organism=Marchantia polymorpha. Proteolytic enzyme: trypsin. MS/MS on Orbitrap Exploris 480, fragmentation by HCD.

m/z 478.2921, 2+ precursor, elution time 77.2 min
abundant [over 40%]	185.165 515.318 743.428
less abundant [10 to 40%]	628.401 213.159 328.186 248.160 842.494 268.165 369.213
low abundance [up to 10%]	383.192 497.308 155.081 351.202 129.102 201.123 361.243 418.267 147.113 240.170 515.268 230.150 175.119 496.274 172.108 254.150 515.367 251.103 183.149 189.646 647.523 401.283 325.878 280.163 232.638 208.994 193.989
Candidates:
  LVDLPGLTK	0.90
  LVDLPGITK	0.10
These differ only by I and L, which have the same mass.
PTMs: none
Chemical formula: C44H78N10O13
Theoretical neutral mass: 954.5750 Da
Precursor error: -5.6 ppm
Bond coverage: 8 of 8
Neutral mass: 954.570 Da
Residues whose order the peaks leave open: none
Annotated peaks (first sequence): 129.10 = y1-18 | 147.11 = y1 | 155.08 = internal PG | 185.17 = a2 | 201.12 = y4-17^2 | 213.16 = b2 | 230.15 = y2-18 | 248.16 = y2 | 268.17 = internal LPG | 328.19 = b3 | 361.24 = y3 | 369.21 = internal PGLT | 383.19 = internal DLPG | 418.27 = y4 | 497.31 = y5-18 | 515.32 = y5 | 628.40 = y6 | 743.43 = y7 | 842.49 = y8